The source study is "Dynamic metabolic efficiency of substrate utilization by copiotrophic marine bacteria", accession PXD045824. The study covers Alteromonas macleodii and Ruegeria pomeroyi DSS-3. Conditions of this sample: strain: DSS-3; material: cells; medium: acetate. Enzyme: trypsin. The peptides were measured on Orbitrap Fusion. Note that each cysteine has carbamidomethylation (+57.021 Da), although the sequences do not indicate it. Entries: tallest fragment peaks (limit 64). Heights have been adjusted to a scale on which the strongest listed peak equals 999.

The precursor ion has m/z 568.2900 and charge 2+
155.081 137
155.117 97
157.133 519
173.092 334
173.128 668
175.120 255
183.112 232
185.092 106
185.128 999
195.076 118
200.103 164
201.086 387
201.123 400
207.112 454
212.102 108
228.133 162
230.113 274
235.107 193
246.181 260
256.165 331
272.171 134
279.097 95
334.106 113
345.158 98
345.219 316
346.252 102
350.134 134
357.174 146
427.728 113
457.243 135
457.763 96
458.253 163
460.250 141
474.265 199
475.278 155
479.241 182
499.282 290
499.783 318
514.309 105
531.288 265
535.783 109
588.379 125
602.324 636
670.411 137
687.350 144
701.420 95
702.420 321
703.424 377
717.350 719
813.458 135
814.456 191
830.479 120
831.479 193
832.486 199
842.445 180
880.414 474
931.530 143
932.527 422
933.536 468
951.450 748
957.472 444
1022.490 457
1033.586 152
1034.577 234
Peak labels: 157.133 -> a(2), 175.120 -> y(1), 185.128 -> b(2), 256.165 -> b(3), 350.134 -> int(AYD), 357.174 -> int(AADV), 460.250 -> y(4), 531.288 -> y(5), 602.324 -> y(6), 717.350 -> y(7), 880.414 -> y(8), 951.450 -> y(9), 1022.490 -> y(10)
Leading candidate: IAAYDAADVAR
Reliability: 99%
Runners-up: -
Modified residues: none
Molecular formula: C49H78N14O17
Monoisotopic mass: 1134.5669 Da
Error: -1.3 ppm
Cleavages seen: 8 of 10
From protein: DNA-3-methyladenine glycosylase I (tag, Q5LS69)
Position in protein: 78-88
Protein's organism: Ruegeria pomeroyi
Neutral mass: 1134.565 Da
Order not shown by the fragments: D8-A10